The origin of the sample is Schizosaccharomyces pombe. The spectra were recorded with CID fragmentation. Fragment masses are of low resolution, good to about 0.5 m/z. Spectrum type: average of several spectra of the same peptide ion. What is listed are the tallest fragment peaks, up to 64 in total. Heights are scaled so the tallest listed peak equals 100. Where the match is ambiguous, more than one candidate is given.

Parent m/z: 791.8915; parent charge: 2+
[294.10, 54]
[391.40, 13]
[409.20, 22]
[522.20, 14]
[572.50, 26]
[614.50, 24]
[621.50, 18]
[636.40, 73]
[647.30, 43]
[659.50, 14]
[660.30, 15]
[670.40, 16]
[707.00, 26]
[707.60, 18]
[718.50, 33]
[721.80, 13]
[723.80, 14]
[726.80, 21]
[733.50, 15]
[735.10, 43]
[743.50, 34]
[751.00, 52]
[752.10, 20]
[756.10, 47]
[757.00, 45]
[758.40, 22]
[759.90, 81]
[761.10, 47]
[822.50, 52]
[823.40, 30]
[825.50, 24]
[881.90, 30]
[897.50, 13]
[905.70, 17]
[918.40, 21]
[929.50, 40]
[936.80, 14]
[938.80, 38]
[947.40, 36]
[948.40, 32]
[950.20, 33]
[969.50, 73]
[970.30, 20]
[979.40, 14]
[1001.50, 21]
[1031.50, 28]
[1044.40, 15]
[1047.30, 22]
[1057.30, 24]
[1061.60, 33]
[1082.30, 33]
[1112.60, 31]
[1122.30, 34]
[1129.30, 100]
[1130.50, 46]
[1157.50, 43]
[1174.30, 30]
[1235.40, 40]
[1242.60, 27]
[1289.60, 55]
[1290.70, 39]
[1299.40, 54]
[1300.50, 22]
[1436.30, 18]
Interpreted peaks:
ion	m/z
y_2	294.10
y_3	409.20
y_4	522.20
y_5	636.40
y_6	822.50
y_7	969.50
y_8	1129.30
y_9	1242.60
y_10	1299.40
y_11^2+	707.00
b_6	614.50
b_8	947.40
b_9	1061.60
b_11	1289.60
b_9-NH3	1044.40
y_6 isotope	823.40
y_8 isotope	1130.50
b_11 isotope	1290.70
y_10 isotope	1300.50
Likeliest peptide: IGIGLC[+57.0215]FWNLDM[+15.9949]K
Assignment confidence: confident, 99%
Competing matches: none found
Modified residues: carbamidomethylation on C6 and oxidation on M12 | Protein's organism: Schizosaccharomyces pombe | Order not shown by the fragments: I1-G2, M12-K13